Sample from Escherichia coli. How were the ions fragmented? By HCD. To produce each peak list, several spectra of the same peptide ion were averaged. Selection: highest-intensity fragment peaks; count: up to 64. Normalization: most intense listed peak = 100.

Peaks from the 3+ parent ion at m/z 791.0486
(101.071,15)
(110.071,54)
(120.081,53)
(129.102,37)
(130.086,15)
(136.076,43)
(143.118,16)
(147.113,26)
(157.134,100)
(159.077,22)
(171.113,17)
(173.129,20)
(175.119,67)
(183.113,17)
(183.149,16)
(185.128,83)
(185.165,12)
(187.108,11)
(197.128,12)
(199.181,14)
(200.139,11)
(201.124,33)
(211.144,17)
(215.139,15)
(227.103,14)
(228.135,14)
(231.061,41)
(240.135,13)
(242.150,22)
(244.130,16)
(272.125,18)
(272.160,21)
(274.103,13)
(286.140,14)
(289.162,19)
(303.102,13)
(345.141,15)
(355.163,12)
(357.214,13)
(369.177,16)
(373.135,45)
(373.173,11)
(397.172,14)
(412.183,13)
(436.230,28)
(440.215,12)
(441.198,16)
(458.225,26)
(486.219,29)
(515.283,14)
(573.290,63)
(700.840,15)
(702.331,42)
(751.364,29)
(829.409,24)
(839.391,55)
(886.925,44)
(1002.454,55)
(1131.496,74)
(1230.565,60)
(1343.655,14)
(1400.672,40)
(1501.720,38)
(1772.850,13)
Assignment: LADDALN[Deamidated]GVTGLVEYHEHFNR - confident
Elemental formula: C104H155N29O35 | Explained intensity: 76% | Protein match: Uncharacterized N-acetyltransferase YhbS (yhbS, P63417) | Protein positions: 146-166
Peak identities: 110.071 is Imm-H, 120.081 is Imm-F, 136.076 is Imm-Y, 143.118 is GL-CO internal, 157.134 is a2+, 159.077 is TG internal, 171.113 is GL internal, 173.129 is VT-CO internal, 175.119 is y1+, 183.113 is VT-H2O internal, 185.128 is b2+, 201.124 is VT internal, 231.061 is DD internal, 272.125 is N[Deamidated]GV internal, 272.160 is a3+, 286.140 is LN[Deamidated]G internal, 289.162 is y2+, 373.135 is ADDA internal, 373.173 is N[Deamidated]GVT internal, 397.172 is b4-H2O+, 436.230 is y3+, 458.225 is a5+, 486.219 is b5+, 573.290 is y4+, 700.840 is y11++, 702.331 is y5+, 751.364 is y12++, 829.409 is y14++, 839.391 is y6+, 886.925 is y15++, 1002.454 is y7+, 1131.496 is y8+, 1230.565 is y9+, 1343.655 is y10+, 1400.672 is y11+, 1501.720 is y12+, 1772.850 is y15+